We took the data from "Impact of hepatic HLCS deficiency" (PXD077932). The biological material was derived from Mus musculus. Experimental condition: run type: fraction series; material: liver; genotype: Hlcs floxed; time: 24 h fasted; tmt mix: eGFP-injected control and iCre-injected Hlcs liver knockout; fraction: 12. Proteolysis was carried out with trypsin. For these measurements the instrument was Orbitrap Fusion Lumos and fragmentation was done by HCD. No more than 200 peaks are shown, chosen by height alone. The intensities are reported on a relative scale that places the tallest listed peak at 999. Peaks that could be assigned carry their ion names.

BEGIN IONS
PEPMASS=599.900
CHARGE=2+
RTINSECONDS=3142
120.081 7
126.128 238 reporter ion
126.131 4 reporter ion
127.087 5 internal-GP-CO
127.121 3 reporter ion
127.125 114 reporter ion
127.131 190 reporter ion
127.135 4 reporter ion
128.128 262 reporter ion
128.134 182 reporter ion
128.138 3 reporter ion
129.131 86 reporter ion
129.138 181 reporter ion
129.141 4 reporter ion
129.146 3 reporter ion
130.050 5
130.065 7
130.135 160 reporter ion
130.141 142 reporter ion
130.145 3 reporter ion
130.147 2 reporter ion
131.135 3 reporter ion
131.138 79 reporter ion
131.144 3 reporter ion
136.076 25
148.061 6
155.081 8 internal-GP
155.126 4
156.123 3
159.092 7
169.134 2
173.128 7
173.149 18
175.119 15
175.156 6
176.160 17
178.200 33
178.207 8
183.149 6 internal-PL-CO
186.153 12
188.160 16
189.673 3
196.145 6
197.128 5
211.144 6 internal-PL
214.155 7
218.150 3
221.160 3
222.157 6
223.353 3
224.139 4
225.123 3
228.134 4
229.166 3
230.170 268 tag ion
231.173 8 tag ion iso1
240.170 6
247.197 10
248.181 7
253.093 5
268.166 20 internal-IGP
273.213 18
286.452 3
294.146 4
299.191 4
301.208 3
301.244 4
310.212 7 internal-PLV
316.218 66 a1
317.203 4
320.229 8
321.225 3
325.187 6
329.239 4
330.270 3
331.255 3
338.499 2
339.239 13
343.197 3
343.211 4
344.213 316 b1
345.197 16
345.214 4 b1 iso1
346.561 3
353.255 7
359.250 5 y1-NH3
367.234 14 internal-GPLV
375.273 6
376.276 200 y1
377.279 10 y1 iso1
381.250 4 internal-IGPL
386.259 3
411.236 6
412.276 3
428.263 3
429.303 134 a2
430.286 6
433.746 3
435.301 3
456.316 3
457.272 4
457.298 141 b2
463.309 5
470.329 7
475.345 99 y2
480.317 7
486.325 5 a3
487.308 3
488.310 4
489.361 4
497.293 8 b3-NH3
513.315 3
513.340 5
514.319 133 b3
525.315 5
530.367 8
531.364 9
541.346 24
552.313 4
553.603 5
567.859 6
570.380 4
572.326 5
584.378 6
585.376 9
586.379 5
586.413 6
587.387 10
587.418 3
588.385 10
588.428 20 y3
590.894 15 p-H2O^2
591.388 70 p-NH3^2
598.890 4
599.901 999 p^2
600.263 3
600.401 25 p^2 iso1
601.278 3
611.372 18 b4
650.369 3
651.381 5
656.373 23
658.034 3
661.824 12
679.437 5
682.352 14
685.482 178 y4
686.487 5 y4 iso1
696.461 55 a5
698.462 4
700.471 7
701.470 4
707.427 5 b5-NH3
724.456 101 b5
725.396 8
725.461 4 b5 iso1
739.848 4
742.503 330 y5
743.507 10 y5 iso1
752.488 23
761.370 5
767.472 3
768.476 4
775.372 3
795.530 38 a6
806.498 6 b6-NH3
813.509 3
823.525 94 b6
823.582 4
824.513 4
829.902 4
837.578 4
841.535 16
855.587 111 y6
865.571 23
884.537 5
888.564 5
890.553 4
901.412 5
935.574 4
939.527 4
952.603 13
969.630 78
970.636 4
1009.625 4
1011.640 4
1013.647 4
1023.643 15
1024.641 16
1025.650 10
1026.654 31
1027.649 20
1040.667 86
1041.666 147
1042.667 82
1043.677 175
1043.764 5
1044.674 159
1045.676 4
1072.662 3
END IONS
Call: (tmt)-NIGPLVK(tmt)
ID confidence: 99%
Modified residues: a TMT 6/10/11-plex tag on the N-terminus and a TMT 6/10/11-plex tag on K7
Formula: C50[13C]8H101N11[15N]2O13
From protein: NADH-ubiquinone oxidoreductase 75 kDa subunit, mitochondrial (Ndufs1, Q91VD9)
Protein positions: 164-170
Protein's organism: Mus musculus
Neutral mass: 1197.785 Da